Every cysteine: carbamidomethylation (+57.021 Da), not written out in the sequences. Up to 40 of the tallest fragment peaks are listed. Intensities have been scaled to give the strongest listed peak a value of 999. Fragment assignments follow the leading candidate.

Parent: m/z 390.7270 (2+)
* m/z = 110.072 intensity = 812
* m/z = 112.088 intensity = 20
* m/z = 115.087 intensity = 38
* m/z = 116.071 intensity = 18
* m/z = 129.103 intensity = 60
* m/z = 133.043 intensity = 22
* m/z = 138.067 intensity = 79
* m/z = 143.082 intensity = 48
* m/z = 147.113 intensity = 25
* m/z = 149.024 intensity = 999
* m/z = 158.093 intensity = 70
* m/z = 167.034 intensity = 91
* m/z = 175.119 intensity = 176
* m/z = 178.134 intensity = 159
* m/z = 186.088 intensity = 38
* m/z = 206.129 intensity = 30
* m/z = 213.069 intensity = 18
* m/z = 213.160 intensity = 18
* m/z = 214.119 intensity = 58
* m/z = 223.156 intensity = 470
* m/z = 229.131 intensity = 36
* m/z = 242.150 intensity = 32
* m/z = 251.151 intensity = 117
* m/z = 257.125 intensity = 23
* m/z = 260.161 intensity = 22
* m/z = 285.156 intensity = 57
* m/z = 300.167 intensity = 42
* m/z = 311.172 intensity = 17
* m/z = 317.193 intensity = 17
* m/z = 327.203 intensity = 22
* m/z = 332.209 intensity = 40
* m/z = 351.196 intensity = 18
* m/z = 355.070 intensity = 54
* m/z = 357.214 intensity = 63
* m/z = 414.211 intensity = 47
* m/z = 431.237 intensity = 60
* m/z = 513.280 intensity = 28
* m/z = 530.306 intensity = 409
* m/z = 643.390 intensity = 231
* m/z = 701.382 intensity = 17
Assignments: 175.119: y1 | 317.193: y3 | 431.237: y4 | 530.306: y5 | 643.390: y6 | 251.151: b2 | 158.093: y1-NH3 | 229.131: y2-NH3 | 300.167: y3-NH3 | 414.211: y4-NH3 | 513.280: y5-NH3 | 332.209: b3-H2O | 223.156: a2 | 115.087: AA-CO internal | 143.082: AA internal | 186.088: NA internal | 213.160: IV internal | 214.119: VN internal | 257.125: NAA internal | 285.156: VNA internal | 327.203: IVN internal | 110.072: imm(H) | 112.088: imm(R-NH3)
Interpretation: HIVNAAR [99%]
PTMs: none | Elemental formula: C33H57N13O9 | Calculated monoisotopic mass: 779.4402 Da | Error: -1.0 ppm | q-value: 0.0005 | Termini: one end was not made by the enzyme | Order not shown by the fragments: none

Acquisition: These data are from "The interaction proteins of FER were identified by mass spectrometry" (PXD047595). This one is from Arabidopsis thaliana. Recorded for this sample: genotype: FER-GFP transgenic; treatment: FER-GFP pull-down. Digestion: trypsin. Acquisition details: instrument Q Exactive Plus, fragmentation HCD.